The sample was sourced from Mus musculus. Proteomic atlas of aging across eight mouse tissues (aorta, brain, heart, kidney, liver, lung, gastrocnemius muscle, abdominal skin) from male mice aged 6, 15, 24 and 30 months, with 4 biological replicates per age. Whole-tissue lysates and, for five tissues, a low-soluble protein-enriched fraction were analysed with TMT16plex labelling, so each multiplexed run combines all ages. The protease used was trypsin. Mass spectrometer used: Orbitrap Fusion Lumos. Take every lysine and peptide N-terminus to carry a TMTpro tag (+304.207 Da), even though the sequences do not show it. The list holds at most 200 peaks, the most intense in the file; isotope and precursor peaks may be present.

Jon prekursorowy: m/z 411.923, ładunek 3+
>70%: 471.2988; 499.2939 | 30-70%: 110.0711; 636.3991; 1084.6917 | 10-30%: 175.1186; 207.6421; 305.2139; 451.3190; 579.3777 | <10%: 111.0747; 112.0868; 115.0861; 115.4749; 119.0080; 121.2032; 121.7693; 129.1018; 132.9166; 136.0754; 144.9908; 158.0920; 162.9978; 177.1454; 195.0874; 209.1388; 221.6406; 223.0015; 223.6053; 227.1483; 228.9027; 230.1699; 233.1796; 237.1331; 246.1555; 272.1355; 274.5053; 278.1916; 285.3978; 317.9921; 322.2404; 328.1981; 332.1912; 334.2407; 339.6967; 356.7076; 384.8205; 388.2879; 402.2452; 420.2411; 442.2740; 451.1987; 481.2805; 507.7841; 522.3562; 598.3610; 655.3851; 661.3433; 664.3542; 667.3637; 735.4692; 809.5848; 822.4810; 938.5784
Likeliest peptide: GHVGGAK
Confidence: 0.95
Molecular formula: C42[13C]14H94N12[15N]4O14; Calculated mass: 1232.7487 Da; Cleavages seen: 5 of 6; Protein: Aladin (Aaas, P58742); Location: 367-373; Precursor neutral mass: 1232.747 Da; Order not fixed by the main ion series: G1-H2
Marked peaks:
mz,ion
499.2939,b2
471.2988,a2
110.0711,immonium H
636.3991,y4
451.3190,y1
305.2139,whole tag
579.3777,y3
522.3562,y2
735.4692,y5
328.1981,b4^2+
334.2407,a1
356.7076,b5^2+
598.3610,b3
237.1331,int HV
209.1388,int HV-CO
481.2805,b2-H2O
655.3851,b4
111.0747,immonium H M+1